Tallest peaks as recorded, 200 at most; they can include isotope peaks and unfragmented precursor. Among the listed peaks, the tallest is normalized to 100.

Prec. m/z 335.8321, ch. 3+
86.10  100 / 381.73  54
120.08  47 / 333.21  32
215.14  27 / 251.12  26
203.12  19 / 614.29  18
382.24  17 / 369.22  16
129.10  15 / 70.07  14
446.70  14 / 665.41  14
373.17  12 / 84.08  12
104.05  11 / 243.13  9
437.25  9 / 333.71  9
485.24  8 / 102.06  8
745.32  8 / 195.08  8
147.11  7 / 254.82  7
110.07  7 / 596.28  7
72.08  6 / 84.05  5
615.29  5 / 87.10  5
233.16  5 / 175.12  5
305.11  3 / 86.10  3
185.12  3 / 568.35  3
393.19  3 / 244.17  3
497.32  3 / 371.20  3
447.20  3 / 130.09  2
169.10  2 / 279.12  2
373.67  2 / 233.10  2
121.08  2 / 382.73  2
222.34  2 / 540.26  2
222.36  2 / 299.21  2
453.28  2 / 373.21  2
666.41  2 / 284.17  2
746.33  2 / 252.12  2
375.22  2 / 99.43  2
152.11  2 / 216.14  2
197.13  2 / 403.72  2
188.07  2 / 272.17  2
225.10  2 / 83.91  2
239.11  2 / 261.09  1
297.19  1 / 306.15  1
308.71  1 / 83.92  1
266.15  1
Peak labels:
y1	147.11
y2	284.17
y3	371.20
y4	485.24
y5	614.29
y6	745.32
y6 2+	373.17
y7 2+	446.70
y1-H2O	129.10
y1-NH3	130.09
y5-H2O	596.28
a2	233.16
SH internal	225.10
ME-CO internal	233.10
FM-CO internal	251.12
ME internal	261.09
FM internal	279.12
immonium E-H2O	84.05
immonium K-NH3	84.08
immonium L/I	86.10
immonium E	102.06
immonium M	104.05
immonium H	110.07
immonium F	120.08
immonium L/I 13C	87.10
immonium F 13C	121.08
FM-CO internal 13C	252.12
y7 2+ 13C	447.20
y5 13C	615.29
y6 13C	746.33
Proposed sequence: IFMENSHK [0.99]
Formula: C44H68N12O13S | Explained intensity: 53% | Bonds covered: 7 of 7 | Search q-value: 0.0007 | Protein match: Cathepsin L (PSYICH_LOCUS10168, A0A9P0D0D5) | Position in protein: 50-57 | Organism: Psylliodes chrysocephalus | Order not shown by the fragments: none

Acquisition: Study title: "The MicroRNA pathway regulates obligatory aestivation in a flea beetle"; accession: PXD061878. The origin of the sample is Psylliodes chrysocephalus. Sample conditions: material: whole body, adult females (pool of 4). Protein cleavage by trypsin. The fragmentation method was HCD, and the measurements were made on Q Exactive.